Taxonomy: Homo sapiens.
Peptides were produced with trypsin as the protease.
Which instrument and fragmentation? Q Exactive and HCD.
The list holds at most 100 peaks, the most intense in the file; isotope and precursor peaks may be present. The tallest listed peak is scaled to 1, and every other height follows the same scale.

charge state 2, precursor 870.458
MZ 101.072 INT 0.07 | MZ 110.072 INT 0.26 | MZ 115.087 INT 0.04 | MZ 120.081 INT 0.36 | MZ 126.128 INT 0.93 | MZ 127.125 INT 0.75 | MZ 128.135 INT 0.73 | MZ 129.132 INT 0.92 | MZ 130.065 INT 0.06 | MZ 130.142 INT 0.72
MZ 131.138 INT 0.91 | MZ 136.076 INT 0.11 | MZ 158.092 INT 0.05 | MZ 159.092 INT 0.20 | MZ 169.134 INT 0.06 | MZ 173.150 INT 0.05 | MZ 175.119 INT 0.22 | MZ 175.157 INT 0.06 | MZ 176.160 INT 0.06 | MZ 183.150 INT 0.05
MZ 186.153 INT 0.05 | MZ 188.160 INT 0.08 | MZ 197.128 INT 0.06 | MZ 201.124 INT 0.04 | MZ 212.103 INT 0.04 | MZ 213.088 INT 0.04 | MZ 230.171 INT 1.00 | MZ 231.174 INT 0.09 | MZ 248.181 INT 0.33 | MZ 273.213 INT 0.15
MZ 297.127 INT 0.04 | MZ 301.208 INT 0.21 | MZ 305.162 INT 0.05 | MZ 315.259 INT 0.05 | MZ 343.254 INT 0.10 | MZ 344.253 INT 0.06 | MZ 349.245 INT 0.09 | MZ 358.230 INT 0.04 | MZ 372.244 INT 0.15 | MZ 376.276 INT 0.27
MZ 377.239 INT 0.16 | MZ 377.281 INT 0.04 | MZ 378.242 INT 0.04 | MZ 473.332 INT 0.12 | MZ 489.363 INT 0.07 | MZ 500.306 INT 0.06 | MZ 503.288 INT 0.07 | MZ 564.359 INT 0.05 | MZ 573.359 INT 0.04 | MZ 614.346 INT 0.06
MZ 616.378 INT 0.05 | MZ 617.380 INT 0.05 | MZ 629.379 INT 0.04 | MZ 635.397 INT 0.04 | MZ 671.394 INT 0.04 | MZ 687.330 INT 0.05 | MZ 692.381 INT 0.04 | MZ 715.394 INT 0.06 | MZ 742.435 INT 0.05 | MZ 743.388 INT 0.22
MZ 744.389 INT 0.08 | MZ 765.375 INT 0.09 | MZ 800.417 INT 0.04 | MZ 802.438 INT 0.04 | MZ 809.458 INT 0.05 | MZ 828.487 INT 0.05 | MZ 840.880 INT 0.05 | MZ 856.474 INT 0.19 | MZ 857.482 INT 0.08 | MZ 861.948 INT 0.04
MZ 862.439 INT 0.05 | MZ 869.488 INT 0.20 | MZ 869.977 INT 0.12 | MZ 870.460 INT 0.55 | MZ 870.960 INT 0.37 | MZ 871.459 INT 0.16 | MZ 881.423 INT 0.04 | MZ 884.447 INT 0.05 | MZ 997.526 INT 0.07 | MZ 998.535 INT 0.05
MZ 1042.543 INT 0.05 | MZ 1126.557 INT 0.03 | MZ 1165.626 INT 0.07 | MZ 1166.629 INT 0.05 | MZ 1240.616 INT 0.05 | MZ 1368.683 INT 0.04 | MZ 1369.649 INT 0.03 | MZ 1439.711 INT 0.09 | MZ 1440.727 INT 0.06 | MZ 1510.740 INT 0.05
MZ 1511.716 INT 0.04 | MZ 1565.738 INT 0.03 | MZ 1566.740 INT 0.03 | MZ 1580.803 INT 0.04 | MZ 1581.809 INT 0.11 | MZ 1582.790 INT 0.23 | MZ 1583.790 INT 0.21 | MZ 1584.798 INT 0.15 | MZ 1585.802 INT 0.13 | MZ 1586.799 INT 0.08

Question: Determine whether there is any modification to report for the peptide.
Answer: Yes (a TMT 6/10/11-plex tag on the N-terminus).

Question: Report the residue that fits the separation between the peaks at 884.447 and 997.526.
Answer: Measured gap 113.079 versus residue mass 113.084: a match to leucine or isoleucine (L/I).

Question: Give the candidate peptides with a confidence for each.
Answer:
* [TMT6plex]-AAQNEIWQTFFR: very high

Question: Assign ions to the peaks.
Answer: 230.171: intact tag, 126.128: reporter ion, 129.132: reporter ion, 131.138: reporter ion, 127.125: reporter ion, 128.135: reporter ion, 130.142: reporter ion, 870.460: parent^2, 870.960: parent^2 isotope, 120.081: immonium F, 743.388: b5, 175.119: y1, 301.208: b1, 159.092: immonium W, 856.474: b6, 871.459: parent^2 2nd isotope, 273.213: a1, 372.244: b2, 231.174: intact tag isotope, 1439.711: y11, 744.389: b5 isotope, 857.482: b6 isotope, 997.526: y7, 101.072: immonium Q, 1440.727: y11 isotope, 500.306: b3, 614.346: b4, 344.253: a2, 715.394: a5, 884.447: y6, 158.092: y1-NH3, 305.162: y2-NH3, 1042.543: b7, 998.535: y7 isotope, 1240.616: y9, 861.948: parent-NH3^2, 1368.683: y10, 1126.557: y8

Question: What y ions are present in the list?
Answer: y1, y6, y7, y8, y9, y10 and y11.